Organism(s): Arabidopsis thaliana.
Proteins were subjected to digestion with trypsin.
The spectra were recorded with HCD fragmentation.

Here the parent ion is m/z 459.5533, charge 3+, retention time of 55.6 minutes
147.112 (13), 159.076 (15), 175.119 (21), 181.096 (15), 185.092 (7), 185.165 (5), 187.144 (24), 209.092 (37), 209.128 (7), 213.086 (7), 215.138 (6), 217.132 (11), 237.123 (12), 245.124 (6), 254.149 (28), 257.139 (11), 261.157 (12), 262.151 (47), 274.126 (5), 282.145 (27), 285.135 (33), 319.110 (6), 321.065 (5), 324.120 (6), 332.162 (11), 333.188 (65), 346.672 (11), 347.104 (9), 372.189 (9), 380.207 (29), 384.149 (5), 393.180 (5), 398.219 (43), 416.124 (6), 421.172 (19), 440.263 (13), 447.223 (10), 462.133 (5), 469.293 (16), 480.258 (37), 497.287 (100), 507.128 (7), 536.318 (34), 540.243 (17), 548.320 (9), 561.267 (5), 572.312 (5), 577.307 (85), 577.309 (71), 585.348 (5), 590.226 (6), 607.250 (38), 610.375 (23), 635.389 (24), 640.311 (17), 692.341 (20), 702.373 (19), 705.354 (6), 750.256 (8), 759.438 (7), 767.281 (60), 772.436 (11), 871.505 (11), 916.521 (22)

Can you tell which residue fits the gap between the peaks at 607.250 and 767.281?
Gap of 160.031 observed, consistent with residue mass 160.031 for cysteine (C) with carbamidomethylation.

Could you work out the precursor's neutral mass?
1375.638 Da, which is the difference m/z − 1.00728 multiplied by 3.

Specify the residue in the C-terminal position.
Lysine, symbol K.

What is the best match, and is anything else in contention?
- HFLVIC[Carbamidomethyl]C[Carbamidomethyl]E[Carbamidomethyl]NK [0.90]

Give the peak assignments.
497.287 (b4), 767.281 (y5), 398.219 (b3), 607.250 (y4), 285.135 (b2), 380.207 (b3-H2O), 610.375 (b5), 469.293 (a4), 147.112 (y1), 261.157 (y2), 257.139 (a2), 447.223 (y3), 750.256 (y5-NH3), 590.226 (y4-NH3), 384.149 (y5^2)

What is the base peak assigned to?
m/z: 497.287 | Ion: b4 | Description: the first 4 residues (HFLV), charge 1+

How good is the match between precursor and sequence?
The m/z calculates to 459.5532, so the error is +0.3 ppm.

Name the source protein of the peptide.
Transducin/WD40 repeat-like superfamily protein (TWD40-2, F4KIH8), residues 134 to 143 (shared; other genes: 5).

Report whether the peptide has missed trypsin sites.
No, none.